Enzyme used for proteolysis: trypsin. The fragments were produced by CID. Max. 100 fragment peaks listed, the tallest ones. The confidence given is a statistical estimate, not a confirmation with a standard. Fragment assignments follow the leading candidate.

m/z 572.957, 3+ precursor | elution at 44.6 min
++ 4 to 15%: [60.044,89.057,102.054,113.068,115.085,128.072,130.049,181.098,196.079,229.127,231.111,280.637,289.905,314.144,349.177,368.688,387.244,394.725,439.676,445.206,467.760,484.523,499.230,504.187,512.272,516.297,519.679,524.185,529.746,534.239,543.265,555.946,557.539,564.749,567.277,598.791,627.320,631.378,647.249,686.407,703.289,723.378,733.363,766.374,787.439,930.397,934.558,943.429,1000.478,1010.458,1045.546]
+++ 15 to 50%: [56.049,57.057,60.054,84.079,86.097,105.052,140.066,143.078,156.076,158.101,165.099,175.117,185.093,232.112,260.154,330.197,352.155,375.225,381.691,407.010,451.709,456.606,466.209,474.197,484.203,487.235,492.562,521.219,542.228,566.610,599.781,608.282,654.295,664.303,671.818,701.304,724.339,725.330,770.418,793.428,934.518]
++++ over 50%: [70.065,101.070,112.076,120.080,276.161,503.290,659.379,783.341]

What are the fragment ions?
m/z 175.117: y1+
m/z 276.161: y2+
m/z 503.290: y4+
m/z 659.379: y5+
m/z 330.197: y5++
m/z 787.439: y6+
m/z 934.518: y7+
m/z 467.760: y7++
m/z 484.203: b4+
m/z 654.295: b6+
m/z 783.341: b7+
m/z 930.397: b8+
m/z 529.746: b9++
m/z 671.818: b11++
m/z 770.418: y6-NH3+
m/z 1045.546: y8-H2O+
m/z 524.185: b5-NH3+
m/z 521.219: b9-NH3++
m/z 598.791: b10-H2O++
m/z 60.044: a1+
m/z 567.277: parent-NH3+++
m/z 86.097: immonium L/I
m/z 101.070: immonium Q
m/z 102.054: immonium E
m/z 120.080: immonium F

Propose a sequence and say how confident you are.
1) SMHQGIEFQK[Formyl]QVTR (very likely, 90%)